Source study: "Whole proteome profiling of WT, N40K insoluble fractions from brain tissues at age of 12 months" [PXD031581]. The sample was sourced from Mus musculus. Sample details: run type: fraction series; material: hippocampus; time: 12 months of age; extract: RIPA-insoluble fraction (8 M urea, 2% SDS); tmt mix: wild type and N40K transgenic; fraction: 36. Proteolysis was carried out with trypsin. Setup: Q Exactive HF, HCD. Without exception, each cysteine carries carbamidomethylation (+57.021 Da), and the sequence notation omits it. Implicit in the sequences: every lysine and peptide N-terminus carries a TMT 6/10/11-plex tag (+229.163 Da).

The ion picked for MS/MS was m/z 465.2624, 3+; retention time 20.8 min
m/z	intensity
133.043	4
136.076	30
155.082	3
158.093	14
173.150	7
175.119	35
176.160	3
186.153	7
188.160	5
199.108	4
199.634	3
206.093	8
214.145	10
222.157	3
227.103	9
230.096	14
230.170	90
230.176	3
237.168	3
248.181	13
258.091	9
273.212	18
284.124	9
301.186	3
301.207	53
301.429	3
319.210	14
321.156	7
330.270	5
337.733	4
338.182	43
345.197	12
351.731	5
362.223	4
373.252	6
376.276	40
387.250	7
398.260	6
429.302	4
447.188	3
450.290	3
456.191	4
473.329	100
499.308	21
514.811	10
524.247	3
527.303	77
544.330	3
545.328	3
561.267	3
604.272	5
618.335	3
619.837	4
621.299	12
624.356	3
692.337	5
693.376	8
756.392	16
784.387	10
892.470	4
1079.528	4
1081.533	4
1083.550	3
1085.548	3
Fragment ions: 376.276 (y_1 +K), 473.329 (y_2 +P), 237.168 (y_2^2+), 301.207 (b_1 +A), 398.260 (b_2 +P), 527.303 (b_3 +E), 624.356 (b_4 +P), 784.387 (b_5 +C), 273.212 (a_1), 499.308 (a_3), 756.392 (a_5), 133.043 (imm. C(cam)), 230.170 (cleaved tag)
Best hit: APEPCHPK [firm]
Elemental formula: C56[13C]8H102N14[15N]2O16S
Calculated mass: 1392.7590 Da
Intensity explained: 53%
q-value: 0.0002
Residues whose order the peaks leave open: none